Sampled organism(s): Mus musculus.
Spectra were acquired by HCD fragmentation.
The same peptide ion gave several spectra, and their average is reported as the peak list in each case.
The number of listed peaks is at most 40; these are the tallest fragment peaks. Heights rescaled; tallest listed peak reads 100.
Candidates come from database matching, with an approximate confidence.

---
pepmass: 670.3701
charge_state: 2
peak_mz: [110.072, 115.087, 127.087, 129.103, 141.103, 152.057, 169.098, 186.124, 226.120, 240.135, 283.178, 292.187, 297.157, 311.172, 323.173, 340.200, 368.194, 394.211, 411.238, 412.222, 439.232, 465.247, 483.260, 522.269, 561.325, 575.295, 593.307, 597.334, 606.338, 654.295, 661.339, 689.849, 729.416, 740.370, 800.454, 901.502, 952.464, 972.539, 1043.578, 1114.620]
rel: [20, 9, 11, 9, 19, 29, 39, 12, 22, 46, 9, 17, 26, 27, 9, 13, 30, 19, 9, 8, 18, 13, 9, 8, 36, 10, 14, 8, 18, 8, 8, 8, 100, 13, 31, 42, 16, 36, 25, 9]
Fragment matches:
729.416 → y7
800.454 → y8 +A
901.502 → y9 +T
972.539 → y10 +A
169.098 → b2 +PA
240.135 → b3 +A
368.194 → b4 +Q
439.232 → b5 +A
522.269 → b6-H2O
593.307 → b7-H2O
952.464 → b11-NH3
141.103 → a2
340.200 → a4
411.238 → a5
661.339 → prec-H2O^2
Best candidate: PAAQATAISGTPVR (0.90)
PTMs: none | Monoisotopic mass: 1338.7256 Da | Share of listed intensity explained: 53% | Bonds covered: 6 of 13 | Source protein: Zinc finger and BTB domain-containing protein 45 (Zbtb45, Q52KG4) | Species: Mus musculus | Residues the ladder does not order: P1-A2, I8-R14